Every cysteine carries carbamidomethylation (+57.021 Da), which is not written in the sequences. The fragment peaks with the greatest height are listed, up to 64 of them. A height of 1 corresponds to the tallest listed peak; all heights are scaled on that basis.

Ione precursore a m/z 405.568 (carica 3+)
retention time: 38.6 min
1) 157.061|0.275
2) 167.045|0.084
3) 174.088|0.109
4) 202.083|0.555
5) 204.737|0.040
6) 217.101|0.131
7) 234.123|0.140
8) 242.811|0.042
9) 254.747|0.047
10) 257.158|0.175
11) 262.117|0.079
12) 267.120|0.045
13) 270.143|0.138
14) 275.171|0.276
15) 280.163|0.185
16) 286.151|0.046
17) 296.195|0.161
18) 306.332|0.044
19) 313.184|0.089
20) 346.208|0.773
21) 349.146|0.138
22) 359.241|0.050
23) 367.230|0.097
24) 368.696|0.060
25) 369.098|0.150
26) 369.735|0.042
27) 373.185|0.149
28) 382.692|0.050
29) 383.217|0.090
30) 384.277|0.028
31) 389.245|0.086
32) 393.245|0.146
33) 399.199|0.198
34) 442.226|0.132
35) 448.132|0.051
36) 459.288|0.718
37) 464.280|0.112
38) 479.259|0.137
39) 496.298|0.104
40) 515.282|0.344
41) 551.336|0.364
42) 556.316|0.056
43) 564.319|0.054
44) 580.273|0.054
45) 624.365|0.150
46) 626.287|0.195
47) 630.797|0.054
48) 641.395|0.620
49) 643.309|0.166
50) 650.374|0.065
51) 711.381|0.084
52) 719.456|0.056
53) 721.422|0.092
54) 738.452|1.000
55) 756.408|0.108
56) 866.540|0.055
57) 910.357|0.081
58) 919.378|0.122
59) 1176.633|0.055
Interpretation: SNFKPS[Dehydrated]LLAQK [90%]
Theoretical neutral mass: 1213.6819 Da
Explained intensity: 60%
Cleavages seen: 8 of 10
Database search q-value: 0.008
Observed mass: 1213.682 Da
Ions assigned:
y2 275.171
y3 346.208
y4 459.288
y6 641.395
y7 738.452
y7(2+) 369.735
y8 866.540
b2 202.083
b3 349.146
b6 643.309
b7 756.408
y2-18 257.158
y6-17 624.365
y7-17 721.422
b6-17 626.287
a2 174.088
int NF-28 234.123
int NF 262.117
int PS[Dehydrated]L 280.163
int S[Dehydrated]LL 296.195
int LAQ 313.184

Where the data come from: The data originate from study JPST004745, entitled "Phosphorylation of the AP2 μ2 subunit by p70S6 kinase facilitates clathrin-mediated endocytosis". In terms of species, the sample is from Rattus rattus. Ap2m1 (μ2) protein analysed for phosphosites on an LTQ Orbitrap Elite. Proteins were cut into peptides with trypsin. The experiment used LTQ Orbitrap Elite as its mass spectrometer.